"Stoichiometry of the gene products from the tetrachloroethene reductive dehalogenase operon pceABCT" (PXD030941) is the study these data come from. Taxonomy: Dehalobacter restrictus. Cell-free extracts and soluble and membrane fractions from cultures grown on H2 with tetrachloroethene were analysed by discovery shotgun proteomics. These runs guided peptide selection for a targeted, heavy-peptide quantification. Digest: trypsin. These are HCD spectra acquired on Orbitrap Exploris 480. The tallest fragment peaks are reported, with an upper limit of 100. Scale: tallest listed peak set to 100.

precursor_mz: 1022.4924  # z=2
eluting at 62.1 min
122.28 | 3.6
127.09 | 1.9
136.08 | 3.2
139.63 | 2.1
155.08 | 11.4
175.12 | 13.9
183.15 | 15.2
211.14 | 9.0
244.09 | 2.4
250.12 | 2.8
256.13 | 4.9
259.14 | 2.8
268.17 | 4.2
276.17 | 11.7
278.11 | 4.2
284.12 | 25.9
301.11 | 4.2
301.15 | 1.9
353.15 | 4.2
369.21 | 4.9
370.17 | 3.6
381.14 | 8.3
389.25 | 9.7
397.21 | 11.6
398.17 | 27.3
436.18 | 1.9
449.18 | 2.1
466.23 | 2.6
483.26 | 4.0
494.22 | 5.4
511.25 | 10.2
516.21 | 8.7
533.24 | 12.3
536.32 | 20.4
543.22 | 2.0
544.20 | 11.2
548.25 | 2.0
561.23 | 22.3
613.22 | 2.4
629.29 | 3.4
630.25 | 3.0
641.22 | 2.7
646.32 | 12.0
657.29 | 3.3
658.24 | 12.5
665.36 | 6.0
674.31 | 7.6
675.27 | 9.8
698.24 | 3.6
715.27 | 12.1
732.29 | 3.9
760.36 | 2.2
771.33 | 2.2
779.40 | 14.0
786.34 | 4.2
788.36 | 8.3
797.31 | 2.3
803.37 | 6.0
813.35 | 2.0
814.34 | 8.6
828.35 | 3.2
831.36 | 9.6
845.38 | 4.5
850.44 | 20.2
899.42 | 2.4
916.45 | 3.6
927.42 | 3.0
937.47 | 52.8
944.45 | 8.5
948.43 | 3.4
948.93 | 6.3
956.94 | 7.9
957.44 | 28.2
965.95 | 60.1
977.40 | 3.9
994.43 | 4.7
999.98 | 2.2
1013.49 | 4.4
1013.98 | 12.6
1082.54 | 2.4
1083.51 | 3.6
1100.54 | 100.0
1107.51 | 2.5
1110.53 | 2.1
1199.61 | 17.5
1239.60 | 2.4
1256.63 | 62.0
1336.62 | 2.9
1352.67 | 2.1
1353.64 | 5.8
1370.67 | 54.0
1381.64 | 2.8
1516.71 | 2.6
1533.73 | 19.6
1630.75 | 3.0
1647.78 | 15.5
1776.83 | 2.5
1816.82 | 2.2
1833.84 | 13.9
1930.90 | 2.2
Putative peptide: IPGENYNGVYSANEFLTR
Probability correct: 99%
Mods: none
Molecular formula: C91H134N24O30
Calculated monoisotopic mass: 2042.9698 Da
Mass error: +0.2 ppm
Explained intensity: 81%
Bond coverage: 17 of 17
Neutral mass: 2042.970 Da
Order not fixed by the main ion series: none
Peak labels:
127.09,int. PG-CO
136.08,imm Y
155.08,int. PG
175.12,y1
183.15,a2
211.14,b2
244.09,int. EN
250.12,int. NY-CO
259.14,y2-NH3
268.17,b3
276.17,y2
278.11,int. NY
284.12,int. PGE
301.11,int. GEN
369.21,a4
389.25,y3
397.21,b4
398.17,int. PGEN
436.18,int. YSAN
449.18,int. NYNG
483.26,a5
494.22,b5-NH3
511.25,b5
536.32,y4
561.23,int. PGENY
646.32,a6
657.29,b6-NH3
665.36,y5
674.31,b6
760.36,a7
771.33,b7-NH3
779.40,y6
788.36,b7
828.35,b8-NH3
845.38,b8
850.44,y7
916.45,a9
927.42,b9-NH3
937.47,y8
944.45,b9
956.94,y17-H2O++
957.44,y17-NH3++
965.95,y17++
1013.49,precursor-H2O++
1013.98,precursor-NH3++
1083.51,y9-NH3
1100.54,y9
1107.51,b10
1199.61,y10
1239.60,y11-NH3
1256.63,y11
1352.67,y12-H2O
1353.64,y12-NH3
1370.67,y12
1516.71,y13-NH3
1533.73,y13
1630.75,y14-NH3
1647.78,y14
1776.83,y15
1816.82,y16-NH3
1833.84,y16
1930.90,y17